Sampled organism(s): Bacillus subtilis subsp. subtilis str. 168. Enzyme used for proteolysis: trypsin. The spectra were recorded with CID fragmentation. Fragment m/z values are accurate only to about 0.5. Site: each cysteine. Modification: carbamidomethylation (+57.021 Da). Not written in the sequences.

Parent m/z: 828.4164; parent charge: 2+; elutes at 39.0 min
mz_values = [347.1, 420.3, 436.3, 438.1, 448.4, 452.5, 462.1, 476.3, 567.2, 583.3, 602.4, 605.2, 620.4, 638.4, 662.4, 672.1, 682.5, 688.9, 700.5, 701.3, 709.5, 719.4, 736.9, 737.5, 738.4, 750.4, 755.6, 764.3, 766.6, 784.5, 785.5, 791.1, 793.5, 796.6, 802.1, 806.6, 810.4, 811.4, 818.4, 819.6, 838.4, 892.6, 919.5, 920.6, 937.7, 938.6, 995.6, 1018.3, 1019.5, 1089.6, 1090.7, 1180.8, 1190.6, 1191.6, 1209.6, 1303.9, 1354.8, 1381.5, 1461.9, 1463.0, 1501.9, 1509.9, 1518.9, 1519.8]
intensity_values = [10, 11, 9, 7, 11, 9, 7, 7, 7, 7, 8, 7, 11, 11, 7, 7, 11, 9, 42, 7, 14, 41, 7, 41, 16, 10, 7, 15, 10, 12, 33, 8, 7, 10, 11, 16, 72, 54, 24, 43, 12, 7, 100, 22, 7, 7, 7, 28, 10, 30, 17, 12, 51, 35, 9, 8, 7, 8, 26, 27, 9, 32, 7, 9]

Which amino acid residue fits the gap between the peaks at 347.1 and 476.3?
The step is 129.2; glutamate (E) has residue mass 129.0 and matches it.

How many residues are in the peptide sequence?
17 amino acid residues.

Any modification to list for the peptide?
None.

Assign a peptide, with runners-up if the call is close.
1. HGGTITAVTVGGEEAEK, 99%

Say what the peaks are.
{"y3": 347.1, "b5-H2O": 448.4, "y4": 476.3, "b6": 567.2, "y5": 605.2, "b7-H2O": 620.4, "b7": 638.4, "y6": 662.4, "y7-H2O": 701.3, "a8": 709.5, "y7": 719.4, "b8": 737.5, "b8 iso1": 738.4, "b16(2+)": 755.6, "y8": 818.4, "parent-H2O(2+)": 819.6, "b9": 838.4, "y9": 919.5, "y9 iso1": 920.6, "b10": 937.7, "y11": 1089.6, "y11 iso1": 1090.7, "b13": 1180.8, "y12": 1190.6, "y12 iso1": 1191.6, "y13": 1303.9, "y15": 1461.9, "y15 iso1": 1463.0, "y16-NH3": 1501.9, "b16": 1509.9, "y16": 1518.9}